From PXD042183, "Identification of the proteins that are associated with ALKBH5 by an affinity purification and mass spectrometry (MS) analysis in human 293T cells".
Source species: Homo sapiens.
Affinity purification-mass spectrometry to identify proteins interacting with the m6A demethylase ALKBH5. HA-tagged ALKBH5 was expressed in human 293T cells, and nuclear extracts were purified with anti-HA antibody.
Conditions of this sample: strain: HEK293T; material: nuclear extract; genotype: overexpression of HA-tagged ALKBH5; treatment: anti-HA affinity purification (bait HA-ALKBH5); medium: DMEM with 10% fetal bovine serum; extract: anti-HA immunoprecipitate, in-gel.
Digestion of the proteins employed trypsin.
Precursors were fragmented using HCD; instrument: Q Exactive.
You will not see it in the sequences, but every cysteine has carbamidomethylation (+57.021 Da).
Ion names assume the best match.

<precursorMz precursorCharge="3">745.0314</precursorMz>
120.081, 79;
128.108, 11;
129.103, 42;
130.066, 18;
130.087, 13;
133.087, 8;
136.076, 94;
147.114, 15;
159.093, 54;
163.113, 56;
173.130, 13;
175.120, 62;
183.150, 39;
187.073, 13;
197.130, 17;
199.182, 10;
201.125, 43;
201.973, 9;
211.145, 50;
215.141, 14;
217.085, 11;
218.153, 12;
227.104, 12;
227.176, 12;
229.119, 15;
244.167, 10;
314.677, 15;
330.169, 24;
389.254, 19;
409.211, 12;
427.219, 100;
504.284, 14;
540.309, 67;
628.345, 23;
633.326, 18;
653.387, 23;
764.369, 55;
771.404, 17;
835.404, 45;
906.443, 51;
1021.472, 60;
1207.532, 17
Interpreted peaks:
175.120: y1+ +R
389.254: y3+ +LT
504.284: y4+ +D
633.326: y5+ +E
764.369: y6+ +M
835.404: y7+ +A
906.443: y8+ +A
1021.472: y9+ +D
211.145: b2+ +(+26.02)-LA
427.219: b4+ +SE
540.309: b5+ +I
653.387: b6+ +L
409.211: b4-H2O+
183.150: a2+
187.073: internal DA
197.130: internal LT-H2O
199.182: internal IL-CO
201.125: internal DL-CO
215.141: internal LT
217.085: internal SE
227.176: internal IL
229.119: internal DL
330.169: internal SEI
159.093: imm. W
Hits:
#1 (+26.02)-LASEILMQNWDAAMEDLTR - 85%
#2 something else - 15%
Modifications: an acetaldehyde adduct on the N-terminus
Theoretical neutral mass: 2232.0555 Da
Precursor error: +7.6 ppm
Explained intensity: 64%
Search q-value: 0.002
Source protein: Eukaryotic translation initiation factor 3 subunit E (EIF3E, P60228)
Location: 173-191
Species: Homo sapiens
Precursor neutral mass: 2232.072 Da